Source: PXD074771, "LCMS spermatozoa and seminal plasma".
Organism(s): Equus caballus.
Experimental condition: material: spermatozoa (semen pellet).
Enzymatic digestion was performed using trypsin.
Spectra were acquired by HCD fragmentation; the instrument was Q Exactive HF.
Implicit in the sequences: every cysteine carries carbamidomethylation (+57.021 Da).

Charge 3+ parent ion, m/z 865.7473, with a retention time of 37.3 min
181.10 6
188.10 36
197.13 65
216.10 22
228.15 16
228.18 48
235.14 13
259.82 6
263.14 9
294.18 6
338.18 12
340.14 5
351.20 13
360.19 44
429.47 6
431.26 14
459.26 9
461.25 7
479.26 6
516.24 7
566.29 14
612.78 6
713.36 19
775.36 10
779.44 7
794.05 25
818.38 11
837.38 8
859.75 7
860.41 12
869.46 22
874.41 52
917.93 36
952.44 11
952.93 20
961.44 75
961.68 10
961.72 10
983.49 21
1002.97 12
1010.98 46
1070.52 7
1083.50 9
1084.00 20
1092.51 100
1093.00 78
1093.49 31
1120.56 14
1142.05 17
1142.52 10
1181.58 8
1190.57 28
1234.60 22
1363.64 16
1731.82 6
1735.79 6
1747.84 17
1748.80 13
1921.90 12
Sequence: NTPVYVSSPTWENHNGVFSGAGFK, secure, 99%
Modified residues: none
Molecular formula: C118H167N31O36
Theoretical neutral mass: 2594.2190 Da
Precursor mass error: +0.4 ppm
Matched intensity: 71%
Residues whose order the peaks leave open: N1-T2, P9-T10, G16-V17, G20-A21, F23-K24
Labelled peaks: 1092.51 [y(20)^2] | 961.44 [y(18)^2] | 197.13 [int(PV)] | 874.41 [y(16)^2] | 1010.98 [y(19)^2] | 360.19 [int(PVY)] | 917.93 [y(17)^2] | 188.10 [a(2)] | 1190.57 [y(22)^2] | 794.05 [y(22)^3] | 1234.60 [y(12)] | 216.10 [b(2)] | 869.46 [y(9)] | 983.49 [y(10)] | 1084.00 [y(20)-17^2] | 952.93 [y(18)-17^2] | 713.36 [y(7)] | 1747.84 [y(16)] | 1142.05 [y(21)^2] | 1363.64 [y(13)] | 566.29 [y(6)] | 1120.56 [y(11)] | 351.20 [y(3)] | 235.14 [int(VY-28)] | 1921.90 [y(18)] | 952.44 [y(18)-18^2] | 775.36 [y(14)^2] | 1142.52 [b(22)-18^2] | 1083.50 [y(20)-18^2] | 459.26 [int(PVYV)] | 263.14 [int(VY)] | 1181.58 [y(22)-18^2] | 859.75 [precursor-18^3] | 294.18 [y(2)] | 479.26 [y(5)]